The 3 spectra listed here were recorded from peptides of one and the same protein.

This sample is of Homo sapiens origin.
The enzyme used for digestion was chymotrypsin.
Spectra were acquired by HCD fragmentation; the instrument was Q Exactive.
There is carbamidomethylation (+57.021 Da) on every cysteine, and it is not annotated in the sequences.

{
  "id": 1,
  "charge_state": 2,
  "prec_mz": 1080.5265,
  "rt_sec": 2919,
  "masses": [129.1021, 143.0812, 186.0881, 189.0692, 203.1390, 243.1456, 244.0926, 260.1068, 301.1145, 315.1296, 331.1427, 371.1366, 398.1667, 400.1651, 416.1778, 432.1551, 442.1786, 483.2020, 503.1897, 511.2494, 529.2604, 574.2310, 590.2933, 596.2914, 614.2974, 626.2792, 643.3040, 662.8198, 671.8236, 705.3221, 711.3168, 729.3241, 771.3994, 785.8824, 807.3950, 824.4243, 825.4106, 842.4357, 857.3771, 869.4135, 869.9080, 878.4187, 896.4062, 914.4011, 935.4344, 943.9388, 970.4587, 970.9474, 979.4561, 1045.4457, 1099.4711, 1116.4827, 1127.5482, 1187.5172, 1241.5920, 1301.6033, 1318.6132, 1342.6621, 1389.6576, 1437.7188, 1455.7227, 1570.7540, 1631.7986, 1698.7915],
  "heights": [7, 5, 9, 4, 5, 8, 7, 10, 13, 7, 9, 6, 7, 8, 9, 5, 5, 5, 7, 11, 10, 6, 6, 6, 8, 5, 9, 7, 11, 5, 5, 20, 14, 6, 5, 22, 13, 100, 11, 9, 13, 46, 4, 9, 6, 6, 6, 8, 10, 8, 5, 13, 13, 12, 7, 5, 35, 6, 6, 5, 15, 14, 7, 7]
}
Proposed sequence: ANETLNKAPGMNTIDQGMAAL
Probability correct: 0.99
Fragment annotation:
842.44,b8
878.42,b17++
1318.61,y13
824.42,b8-H2O
1455.72,b14
1570.75,b15
771.40,b7
825.41,b8-NH3
869.91,b17-NH3++
1127.55,b11
301.11,int DQG
511.25,b5-H2O
671.82,b13++
260.11,int GMA
529.26,b5
979.46,b19++
869.41,b17-H2O++
186.09,b2
331.14,int GMAA
416.18,b4
643.30,b6
243.15,int NK
400.17,int PGMN
614.30,int PGMNTI
970.95,b19-NH3++
244.09,int NE
315.13,b3
662.82,b13-H2O++
1631.80,y16
398.17,b4-H2O
1241.59,b12
590.29,y6
943.94,b18++
970.46,b19-H2O++
785.88,b15++
935.43,b18-NH3++
1389.66,y14
432.16,int DQGM
1437.72,b14-H2O
807.40,y16-H2O++
705.32,y7
143.08,int AA
203.14,y2
626.28,b6-NH3
189.07,int GM

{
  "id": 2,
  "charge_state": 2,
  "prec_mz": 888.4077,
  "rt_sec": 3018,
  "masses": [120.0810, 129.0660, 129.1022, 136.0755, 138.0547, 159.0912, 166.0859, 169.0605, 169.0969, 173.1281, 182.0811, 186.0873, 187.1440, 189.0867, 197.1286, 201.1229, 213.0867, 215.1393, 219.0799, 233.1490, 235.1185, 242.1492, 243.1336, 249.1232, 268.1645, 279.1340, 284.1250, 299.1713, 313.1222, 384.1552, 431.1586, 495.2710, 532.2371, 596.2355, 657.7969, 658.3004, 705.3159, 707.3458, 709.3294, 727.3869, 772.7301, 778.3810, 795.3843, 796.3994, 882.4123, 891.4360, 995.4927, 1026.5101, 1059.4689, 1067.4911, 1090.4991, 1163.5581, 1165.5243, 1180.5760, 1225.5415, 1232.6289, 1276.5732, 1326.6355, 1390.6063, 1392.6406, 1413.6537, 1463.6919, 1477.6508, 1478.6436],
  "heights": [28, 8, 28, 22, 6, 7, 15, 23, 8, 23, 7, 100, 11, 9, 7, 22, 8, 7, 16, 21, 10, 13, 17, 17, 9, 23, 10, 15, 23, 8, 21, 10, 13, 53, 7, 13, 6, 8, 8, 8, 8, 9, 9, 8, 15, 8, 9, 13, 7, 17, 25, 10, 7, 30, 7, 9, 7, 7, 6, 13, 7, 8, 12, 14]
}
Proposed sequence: GQLSNGEPHFLPDAM(+15.99)F
Probability correct: 0.99
Fragment annotation:
186.09,b2
596.24,y5
1180.58,b11
120.08,Imm-F
1090.50,y9
169.06,b2-NH3
313.12,y2
173.13,int LS-CO
201.12,int LS
431.16,int PDAM(+15.99)
249.12,y2-CH4SO
1067.49,b10
219.08,int AM(+15.99)
299.17,b3
166.09,y1
1478.64,y13 isotope
532.24,y5-CH4SO
1026.51,y9-CH4SO
242.15,int QL
1392.64,b13
1477.65,y13
235.12,int PH
284.13,int GEP
495.27,int PHFL
1163.56,b11-NH3
384.16,y3
213.09,int PD
709.33,y6
1463.69,b14
1276.57,y11
1390.61,y12

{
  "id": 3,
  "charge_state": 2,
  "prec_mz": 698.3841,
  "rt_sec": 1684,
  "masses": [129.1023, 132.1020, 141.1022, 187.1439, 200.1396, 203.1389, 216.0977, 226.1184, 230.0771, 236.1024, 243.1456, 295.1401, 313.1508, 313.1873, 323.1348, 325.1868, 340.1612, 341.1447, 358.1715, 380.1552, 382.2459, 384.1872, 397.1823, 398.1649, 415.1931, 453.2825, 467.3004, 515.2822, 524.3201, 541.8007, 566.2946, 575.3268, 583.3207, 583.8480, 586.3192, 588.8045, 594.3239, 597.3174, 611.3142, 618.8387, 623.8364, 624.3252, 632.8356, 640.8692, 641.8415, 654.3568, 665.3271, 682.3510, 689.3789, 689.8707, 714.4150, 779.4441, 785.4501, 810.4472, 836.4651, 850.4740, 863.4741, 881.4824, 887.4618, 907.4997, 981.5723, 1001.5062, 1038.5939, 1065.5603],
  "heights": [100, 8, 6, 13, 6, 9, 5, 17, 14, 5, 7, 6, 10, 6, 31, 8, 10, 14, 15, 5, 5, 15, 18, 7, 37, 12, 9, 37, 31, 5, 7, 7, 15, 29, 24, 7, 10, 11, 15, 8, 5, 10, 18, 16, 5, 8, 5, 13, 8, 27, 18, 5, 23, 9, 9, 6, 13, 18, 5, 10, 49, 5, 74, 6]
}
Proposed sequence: DNKGPVAKAPSQAL
Probability correct: 0.99
Fragment annotation:
1038.59,y11
981.57,y10
515.28,y5
415.19,b4
583.85,y12++
689.87,precursor-NH3++
586.32,y6
785.45,y8
881.48,b9
397.18,b4-H2O
714.42,y7
632.84,b13++
640.87,y13++
384.19,int APSQ
583.32,a6
611.31,b6
358.17,b3
341.14,b3-NH3
230.08,b2
863.47,b9-H2O
682.35,b7
597.32,b12++
624.33,b13-NH3++
340.16,b3-H2O
313.15,int PSQ
467.30,int PVAKA
810.45,b8
203.14,y2
654.36,a7
689.38,precursor-H2O++
132.10,y1
325.19,int GPVA
398.16,b4-NH3
243.15,int NK
588.80,b12-NH3++
295.14,int PSQ-H2O
313.19,y3-H2O
1065.56,b11
200.14,int AK
216.10,int SQ
665.33,b7-NH3
623.84,b13-H2O++
382.25,int KGPV

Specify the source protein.
YTH domain-containing family protein 2 (YTHDF2, Q9Y5A9).

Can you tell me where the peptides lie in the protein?
GQLSNGEPHFLPDAMF (90-105), ANETLNKAPGMNTIDQGMAAL (172-192), DNKGPVAKAPSQAL (279-292).

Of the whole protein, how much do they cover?
9% of the sequence (51 out of 579 residues).